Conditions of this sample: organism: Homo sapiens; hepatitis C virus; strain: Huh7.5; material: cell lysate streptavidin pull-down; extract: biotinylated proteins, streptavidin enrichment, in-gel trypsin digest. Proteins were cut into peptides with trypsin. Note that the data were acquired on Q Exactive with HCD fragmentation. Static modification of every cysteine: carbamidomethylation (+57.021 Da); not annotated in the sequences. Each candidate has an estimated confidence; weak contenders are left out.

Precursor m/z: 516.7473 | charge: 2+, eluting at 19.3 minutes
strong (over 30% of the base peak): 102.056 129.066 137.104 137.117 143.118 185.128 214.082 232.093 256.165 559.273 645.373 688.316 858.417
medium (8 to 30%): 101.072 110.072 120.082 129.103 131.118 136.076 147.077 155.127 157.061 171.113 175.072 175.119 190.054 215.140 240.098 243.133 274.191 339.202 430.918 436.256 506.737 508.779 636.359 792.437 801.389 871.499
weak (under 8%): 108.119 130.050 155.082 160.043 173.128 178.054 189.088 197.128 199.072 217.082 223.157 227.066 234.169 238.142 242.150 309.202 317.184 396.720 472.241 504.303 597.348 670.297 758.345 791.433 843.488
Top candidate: SSGLESSEAR(+10)
Chance of being right: 99%
Modifications: a heavy SILAC label on R10 | Chemical formula: C33[13C]6H67N9[15N]4O19 | Mass error: +4.0 ppm | Backbone bonds with an ion: 7 of 9 | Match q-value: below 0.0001 | Measured neutral mass: 1031.480 Da | Order taken from the database: S7-E8
Annotated peaks:
185.128  y1
256.165  y2
472.241  y4
559.273  y5
688.316  y6
858.417  y8
175.072  b2
232.093  b3
157.061  b2-H2O
214.082  b3-H2O
147.077  a2
102.056  E immonium